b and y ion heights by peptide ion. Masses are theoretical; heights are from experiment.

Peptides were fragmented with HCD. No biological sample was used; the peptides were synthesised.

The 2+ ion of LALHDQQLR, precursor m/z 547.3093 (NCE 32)
175.119 332 y(1)+
185.128 273 b(2)+
218.139 201 b(4)++
288.203 58 y(2)+
298.213 31 b(3)+
398.707 999 y(6)++
416.262 38 y(3)+
435.271 58 b(4)+
455.249 466 y(7)++
490.767 263 y(8)++
544.320 272 y(4)+
550.298 54 b(5)+
659.347 623 y(5)+
678.357 15 b(6)+
796.406 430 y(6)+
806.416 33 b(7)+
909.490 156 y(7)+
980.527 57 y(8)+

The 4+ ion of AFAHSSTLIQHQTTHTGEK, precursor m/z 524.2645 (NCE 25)
147.113 75 y(1)+
219.113 147 b(2)+
286.145 25 y(5)++
290.150 29 b(3)+
333.177 23 y(3)+
408.206 52 b(8)++
427.209 91 b(4)+
427.218 91 y(11)+++
434.225 106 y(4)+
451.222 56 y(8)++
464.748 21 b(9)++
498.595 19 y(13)+++
519.752 999 y(9)++
554.278 49 b(15)+++
556.616 111 y(15)+++
571.283 26 y(5)+
583.781 234 y(10)++
597.307 25 b(11)++
602.303 374 y(16)+++
625.982 559 y(17)+++
640.323 352 y(11)++
649.982 153 b(18)+++
661.336 20 b(12)++
675.005 203 y(18)+++
696.865 96 y(12)++
702.321 155 b(7)+
747.389 67 y(13)++
762.384 24 b(14)++
773.379 51 y(7)+
815.405 203 b(8)+
834.421 119 y(15)++
901.437 63 y(8)+
928.489 82 b(9)+

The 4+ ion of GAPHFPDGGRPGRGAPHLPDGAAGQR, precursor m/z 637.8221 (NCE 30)
129.066 33 b(2)+
175.119 85 y(1)+
226.119 67 b(3)+
363.178 81 b(4)+
386.191 505 y(8)++
431.236 35 y(4)+
442.733 73 y(9)++
510.246 199 b(5)+
555.610 91 b(17)+++
559.295 353 y(6)+
593.305 141 b(18)+++
609.654 825 y(19)+++
623.818 38 y(13)++
674.322 112 y(7)+
680.337 656 b(14)++
680.347 656 y(21)+++
722.326 143 b(7)+
729.370 999 y(22)+++
730.363 412 b(23)+++
730.379 412 y(15)++
771.374 578 y(8)+
775.057 426 y(23)+++
778.906 104 y(16)++
807.407 281 y(24)+++
832.911 134 b(17)++
889.453 133 b(18)++

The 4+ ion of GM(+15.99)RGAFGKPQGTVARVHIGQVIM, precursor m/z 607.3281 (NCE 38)
150.058 431 y(1)+
263.142 158 y(2)+
361.165 18 b(3)+
411.208 49 b(8)++
510.937 22 b(15)+++
523.764 30 b(10)++
543.960 33 b(16)+++
552.274 23 b(11)++
589.646 411 b(17)+++
602.798 25 b(12)++
627.341 127 b(18)+++
636.292 81 b(6)+
646.348 543 b(19)+++
689.034 936 b(20)+++
689.382 999 y(20)+++
693.314 119 b(7)+
722.057 53 b(21)+++
803.448 31 y(15)++
821.409 172 b(8)+
883.965 108 b(17)++
969.018 53 b(19)++
1033.047 42 b(20)++